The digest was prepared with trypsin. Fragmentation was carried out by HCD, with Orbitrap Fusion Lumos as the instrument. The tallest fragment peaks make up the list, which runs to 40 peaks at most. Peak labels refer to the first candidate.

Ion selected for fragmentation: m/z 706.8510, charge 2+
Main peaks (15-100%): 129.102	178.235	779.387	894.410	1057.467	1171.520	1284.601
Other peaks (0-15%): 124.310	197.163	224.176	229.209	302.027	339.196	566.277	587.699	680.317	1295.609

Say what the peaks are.
y4 (566.277), y5 (680.317), y6 (779.387), y7 (894.410), y8 (1057.467), y9 (1171.520), y10 (1284.601), b2-H2O (224.176)

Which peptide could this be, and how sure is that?
1. KLNYDVNNNYR - 0.99

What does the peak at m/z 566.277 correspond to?
For m/z 566.277, the assignment is y4: the last 4 residues (NNYR), charge 1+.

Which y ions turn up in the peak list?
y4, y5, y6, y7, y8, y9 and y10.